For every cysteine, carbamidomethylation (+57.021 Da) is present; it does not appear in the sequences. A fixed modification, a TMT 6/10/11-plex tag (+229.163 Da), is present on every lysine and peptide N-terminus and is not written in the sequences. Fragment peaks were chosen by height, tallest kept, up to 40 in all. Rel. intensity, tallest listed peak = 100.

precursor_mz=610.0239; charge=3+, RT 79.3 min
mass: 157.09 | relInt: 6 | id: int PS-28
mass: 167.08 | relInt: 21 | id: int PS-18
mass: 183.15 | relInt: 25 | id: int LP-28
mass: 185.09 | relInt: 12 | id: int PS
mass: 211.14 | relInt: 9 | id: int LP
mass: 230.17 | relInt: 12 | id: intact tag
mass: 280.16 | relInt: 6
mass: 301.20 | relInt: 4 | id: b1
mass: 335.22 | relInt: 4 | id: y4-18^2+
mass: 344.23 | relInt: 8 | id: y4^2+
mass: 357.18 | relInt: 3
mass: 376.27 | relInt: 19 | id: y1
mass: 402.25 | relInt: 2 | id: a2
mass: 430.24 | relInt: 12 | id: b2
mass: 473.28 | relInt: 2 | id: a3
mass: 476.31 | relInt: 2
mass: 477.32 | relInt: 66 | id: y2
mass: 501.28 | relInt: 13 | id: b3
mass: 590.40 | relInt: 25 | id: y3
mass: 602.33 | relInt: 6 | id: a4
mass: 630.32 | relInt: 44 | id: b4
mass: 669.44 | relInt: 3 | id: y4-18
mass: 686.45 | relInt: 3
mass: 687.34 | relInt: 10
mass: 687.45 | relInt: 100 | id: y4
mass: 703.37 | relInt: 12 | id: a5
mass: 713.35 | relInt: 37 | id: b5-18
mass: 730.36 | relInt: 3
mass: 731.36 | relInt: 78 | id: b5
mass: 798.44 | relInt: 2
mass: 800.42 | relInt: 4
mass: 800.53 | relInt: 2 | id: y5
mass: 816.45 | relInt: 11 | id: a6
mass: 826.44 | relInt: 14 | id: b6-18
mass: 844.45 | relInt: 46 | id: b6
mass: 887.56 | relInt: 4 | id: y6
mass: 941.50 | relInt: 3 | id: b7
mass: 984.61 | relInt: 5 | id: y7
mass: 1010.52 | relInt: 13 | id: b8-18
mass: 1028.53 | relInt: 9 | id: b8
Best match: AEAETLPSLPITK
Certainty: high, 99%
Mods: only the fixed ones | Formula: C77[13C]8H144N16[15N]2O25 | Share of listed intensity explained: 95% | Bonds covered: 12 of 12 | From protein: Bifunctional 3'-phosphoadenosine 5'-phosphosulfate synthase 2 (Papss2, O88428) | Protein positions: 240-252 | Order taken from the database: none

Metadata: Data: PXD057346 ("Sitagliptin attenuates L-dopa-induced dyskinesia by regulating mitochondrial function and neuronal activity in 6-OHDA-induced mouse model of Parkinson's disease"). Derived from Mus musculus. Sample conditions: run type: fraction series; material: striatum; mixed conditions: vehicle + L-dopa and sitagliptin + L-dopa; fraction: fraction 01. The protease used was trypsin. Instrument used: Orbitrap Exploris 240. Fragmentation used: HCD.